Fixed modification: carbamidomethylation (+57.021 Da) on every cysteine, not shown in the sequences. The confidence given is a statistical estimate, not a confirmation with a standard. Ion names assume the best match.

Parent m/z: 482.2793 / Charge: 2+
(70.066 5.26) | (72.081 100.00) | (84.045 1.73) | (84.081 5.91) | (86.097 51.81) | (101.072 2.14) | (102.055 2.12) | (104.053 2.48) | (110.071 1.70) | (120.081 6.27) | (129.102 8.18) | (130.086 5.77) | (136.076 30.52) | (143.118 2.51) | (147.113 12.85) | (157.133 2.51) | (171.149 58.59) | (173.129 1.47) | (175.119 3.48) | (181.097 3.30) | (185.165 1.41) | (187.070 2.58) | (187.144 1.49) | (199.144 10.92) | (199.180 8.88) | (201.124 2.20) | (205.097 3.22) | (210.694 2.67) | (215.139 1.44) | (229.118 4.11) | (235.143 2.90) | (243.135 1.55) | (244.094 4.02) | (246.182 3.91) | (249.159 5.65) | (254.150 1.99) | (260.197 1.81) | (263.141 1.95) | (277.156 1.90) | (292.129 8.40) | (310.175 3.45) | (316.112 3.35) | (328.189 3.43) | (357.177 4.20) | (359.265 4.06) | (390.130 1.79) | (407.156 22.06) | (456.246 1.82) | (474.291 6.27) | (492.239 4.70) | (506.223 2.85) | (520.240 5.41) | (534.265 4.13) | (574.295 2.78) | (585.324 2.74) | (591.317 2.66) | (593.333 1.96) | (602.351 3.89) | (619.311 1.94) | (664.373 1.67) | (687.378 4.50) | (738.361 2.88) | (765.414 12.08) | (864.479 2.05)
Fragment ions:
- 147.113: y1
- 246.182: y2
- 359.265: y3
- 474.291: y4
- 602.351: y5
- 765.414: y6
- 864.479: y7
- 199.144: b2
- 129.102: y1-H2O
- 130.086: y1-NH3
- 585.324: y5-NH3
- 171.149: a2
- 201.124: int(DL-CO)
- 229.118: int(DL)
- 235.143: int(VY-CO)
- 244.094: int(QD)
- 263.141: int(VY)
- 292.129: int(YQ)
- 328.189: int(DLV)
- 357.177: int(QDL)
- 407.156: int(YQD)
- 456.246: int(QDLV)
- 506.223: int(VYQD)
- 520.240: int(YQDL)
- 72.081: imm V
- 84.045: imm Q-NH3
- 84.081: imm K-NH3
- 86.097: imm L/I
- 101.072: imm Q
- 136.076: imm Y
First choice: VVYQDLVK
Probability correct: 0.99
Also possible: nothing close
Modified residues: none
Molecular formula: C45H74N10O13
Precursor error: +0.4 ppm
Matched intensity: 79%
Bond coverage: 7 of 7
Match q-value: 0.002
Neutral mass: 962.544 Da
Order not shown by the fragments: none

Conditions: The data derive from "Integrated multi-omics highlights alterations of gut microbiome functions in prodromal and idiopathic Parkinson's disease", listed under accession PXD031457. Sample conditions: organism: human gut metagenome; material: feces. The protein sample was treated with trypsin for digestion. Tandem mass spectra were obtained on Q Exactive HF.